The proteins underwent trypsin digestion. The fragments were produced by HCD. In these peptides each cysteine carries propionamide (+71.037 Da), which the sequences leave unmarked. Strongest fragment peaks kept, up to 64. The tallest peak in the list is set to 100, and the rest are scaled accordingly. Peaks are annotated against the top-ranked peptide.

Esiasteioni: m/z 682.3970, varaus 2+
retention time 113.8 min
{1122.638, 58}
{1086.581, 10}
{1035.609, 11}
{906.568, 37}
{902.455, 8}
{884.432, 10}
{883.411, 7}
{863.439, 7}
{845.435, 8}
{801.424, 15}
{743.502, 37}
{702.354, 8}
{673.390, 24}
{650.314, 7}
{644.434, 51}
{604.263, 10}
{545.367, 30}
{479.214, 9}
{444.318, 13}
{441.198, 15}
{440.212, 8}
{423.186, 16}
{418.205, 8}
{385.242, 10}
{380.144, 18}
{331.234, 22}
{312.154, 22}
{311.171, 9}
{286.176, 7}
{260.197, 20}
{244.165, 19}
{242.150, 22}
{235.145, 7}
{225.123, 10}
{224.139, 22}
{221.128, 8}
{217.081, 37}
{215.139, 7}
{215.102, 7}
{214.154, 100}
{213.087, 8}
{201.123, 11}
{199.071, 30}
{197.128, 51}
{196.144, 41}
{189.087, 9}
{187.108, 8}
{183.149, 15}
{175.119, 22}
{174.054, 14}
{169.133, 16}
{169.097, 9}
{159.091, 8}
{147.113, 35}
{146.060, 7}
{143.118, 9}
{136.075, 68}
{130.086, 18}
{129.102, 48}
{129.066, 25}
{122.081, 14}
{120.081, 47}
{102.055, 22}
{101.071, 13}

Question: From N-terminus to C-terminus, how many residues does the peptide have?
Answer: It contains 12 residues.

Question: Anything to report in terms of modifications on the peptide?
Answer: None to report.

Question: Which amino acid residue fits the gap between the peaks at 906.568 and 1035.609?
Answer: The interval measures 129.041 and matches glutamate (E), residue mass 129.043.

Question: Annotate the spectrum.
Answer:
147.113 → y1
260.197 → y2
331.234 → y3
444.318 → y4
545.367 → y5
644.434 → y6
743.502 → y7
906.568 → y8
1035.609 → y9
1122.638 → y10
242.150 → b2
129.102 → y1-H2O
130.086 → y1-NH3
224.139 → b2-H2O
225.123 → b2-NH3
311.171 → b3-H2O
312.154 → b3-NH3
440.212 → b4-H2O
441.198 → b4-NH3
604.263 → b5-NH3
902.455 → b8-H2O
1086.581 → b10-H2O
101.071 → a1
214.154 → a2
673.390 → parent-H2O^2
189.087 → int SE-CO
197.128 → int TL-H2O
199.071 → int SE-H2O
201.123 → int IS
215.139 → int TL
217.081 → int SE
286.176 → int TLA
380.144 → int SEY
385.242 → int VTLA
479.214 → int SEYV
102.055 → immonium E
136.075 → immonium Y

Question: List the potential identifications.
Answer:
1. QISEYVVTLALK (prob. 0.99)